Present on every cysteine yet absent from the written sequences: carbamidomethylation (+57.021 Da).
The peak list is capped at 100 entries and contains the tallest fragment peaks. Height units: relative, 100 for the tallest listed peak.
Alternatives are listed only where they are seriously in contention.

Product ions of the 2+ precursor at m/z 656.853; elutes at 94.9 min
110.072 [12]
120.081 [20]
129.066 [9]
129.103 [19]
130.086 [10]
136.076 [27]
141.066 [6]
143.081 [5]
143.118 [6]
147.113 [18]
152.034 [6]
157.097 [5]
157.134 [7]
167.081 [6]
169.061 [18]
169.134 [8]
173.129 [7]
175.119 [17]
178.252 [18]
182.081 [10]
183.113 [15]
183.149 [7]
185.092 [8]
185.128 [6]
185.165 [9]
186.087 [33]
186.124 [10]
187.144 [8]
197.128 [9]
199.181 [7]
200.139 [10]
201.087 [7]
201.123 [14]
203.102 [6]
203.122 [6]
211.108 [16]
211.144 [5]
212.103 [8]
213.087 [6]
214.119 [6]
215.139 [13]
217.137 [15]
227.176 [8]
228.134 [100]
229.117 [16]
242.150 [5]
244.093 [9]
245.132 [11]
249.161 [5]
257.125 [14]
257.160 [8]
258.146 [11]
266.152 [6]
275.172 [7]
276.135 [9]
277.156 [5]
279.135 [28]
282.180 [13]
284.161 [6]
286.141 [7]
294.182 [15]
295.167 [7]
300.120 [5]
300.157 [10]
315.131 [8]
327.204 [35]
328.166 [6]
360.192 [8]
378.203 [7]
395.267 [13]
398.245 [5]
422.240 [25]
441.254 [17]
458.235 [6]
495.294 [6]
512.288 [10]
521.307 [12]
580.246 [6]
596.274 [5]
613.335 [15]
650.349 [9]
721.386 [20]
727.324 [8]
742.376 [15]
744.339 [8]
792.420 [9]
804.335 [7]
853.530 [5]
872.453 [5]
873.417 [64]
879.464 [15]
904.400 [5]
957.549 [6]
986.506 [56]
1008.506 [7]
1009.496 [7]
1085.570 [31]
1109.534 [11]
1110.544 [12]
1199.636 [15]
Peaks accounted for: y1+ = 147.113, y2+ = 294.182, y3+ = 441.254, y4+ = 512.288, y5+ = 613.335, y6+ = 742.376, y7+ = 873.417, y8+ = 986.506, y9+ = 1085.570, b2+ = 228.134, b3+ = 327.204, b8+ = 872.453, y1-H2O+ = 129.103, y1-NH3+ = 130.086, y2-NH3+ = 277.156, b2-NH3+ = 211.108, a2+ = 200.139, imm(F) = 120.081
Best candidate: INVIMQ[Deamidated]TAFFK
Confidence in the match: confident
PTMs: deamidation on Q6; Elemental formula: C62H97N13O16S; Theoretical neutral mass: 1311.6897 Da; Matched intensity: 37%; Bonds covered: 9 of 10; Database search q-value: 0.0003; Residues the ladder does not order: I1-N2

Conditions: Taxonomy: Moorella thermoacetica ATCC 39073. The sample: strain: ATCC 39073. Cleavage enzyme: trypsin. The fragmentation method was HCD, and the measurements were made on Orbitrap Fusion Lumos.